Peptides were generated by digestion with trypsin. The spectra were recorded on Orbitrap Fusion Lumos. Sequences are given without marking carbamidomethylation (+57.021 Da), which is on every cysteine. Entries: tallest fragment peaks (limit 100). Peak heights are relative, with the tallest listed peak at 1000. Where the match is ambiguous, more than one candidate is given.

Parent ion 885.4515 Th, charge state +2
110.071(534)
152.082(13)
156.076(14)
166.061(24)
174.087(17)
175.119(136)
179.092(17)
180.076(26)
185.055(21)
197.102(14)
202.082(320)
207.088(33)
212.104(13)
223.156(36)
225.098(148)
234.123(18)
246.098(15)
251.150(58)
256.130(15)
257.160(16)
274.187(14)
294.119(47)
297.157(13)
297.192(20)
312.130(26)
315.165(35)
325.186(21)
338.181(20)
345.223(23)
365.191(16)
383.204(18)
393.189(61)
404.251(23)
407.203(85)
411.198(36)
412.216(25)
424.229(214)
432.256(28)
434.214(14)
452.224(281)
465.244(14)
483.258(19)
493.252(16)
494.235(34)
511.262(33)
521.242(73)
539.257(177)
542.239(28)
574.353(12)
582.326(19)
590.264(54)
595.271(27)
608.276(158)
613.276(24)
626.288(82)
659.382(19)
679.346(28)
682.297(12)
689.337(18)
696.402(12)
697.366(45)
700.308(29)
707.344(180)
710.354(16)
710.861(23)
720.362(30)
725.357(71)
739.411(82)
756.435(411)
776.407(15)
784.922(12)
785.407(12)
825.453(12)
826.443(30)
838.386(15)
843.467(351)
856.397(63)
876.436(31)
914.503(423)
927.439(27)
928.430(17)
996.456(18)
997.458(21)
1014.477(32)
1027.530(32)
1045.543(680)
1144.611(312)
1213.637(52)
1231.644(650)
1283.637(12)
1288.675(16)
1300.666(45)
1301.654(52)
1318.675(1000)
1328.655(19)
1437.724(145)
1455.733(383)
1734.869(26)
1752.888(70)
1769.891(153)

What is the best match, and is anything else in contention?
SNIHSSVMASPGGLSAVR, confident

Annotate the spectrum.
1318.68 -> y14, 1045.54 -> y11, 1231.64 -> y13, 110.07 -> Imm-H, 914.50 -> y10, 756.44 -> y8, 1455.73 -> y15, 843.47 -> y9, 202.08 -> b2, 1144.61 -> y12, 452.22 -> b4, 424.23 -> a4, 707.34 -> b7-H2O, 539.26 -> b5, 608.28 -> b6-H2O, 1769.89 -> parent, 225.10 -> HS internal, 1437.72 -> y15-H2O, 175.12 -> y1, 739.41 -> y8-NH3, 626.29 -> b6, 521.24 -> b5-H2O, 725.36 -> b7, 856.40 -> b8, 251.15 -> IH internal, 1301.65 -> y14-NH3, 1213.64 -> y13-H2O, 294.12 -> HSS-H2O internal, 1300.67 -> y14-H2O, 697.37 -> a7, 411.20 -> HSSV internal, 223.16 -> IH-CO internal, 315.17 -> b3, 207.09 -> HS-H2O internal, 511.26 -> a5, 1027.53 -> y11-H2O, 826.44 -> y9-NH3, 432.26 -> y4, 927.44 -> b9, 312.13 -> HSS internal, 412.22 -> PGGLS internal, 345.22 -> y3, 185.06 -> b2-NH3, 325.19 -> PGGL internal, 997.46 -> b10-H2O isotope, 338.18 -> IHS internal, 483.26 -> PGGLSA internal, 659.38 -> y7, 996.46 -> b10-H2O, 174.09 -> a2, 365.19 -> NIH internal, 257.16 -> y2-NH3, 838.39 -> b8-H2O, 256.13 -> ASP internal, 274.19 -> y2, 197.10 -> HS-CO internal, 434.21 -> b4-H2O, 297.16 -> b3-H2O, 212.10 -> PGG internal, 825.45 -> y9-H2O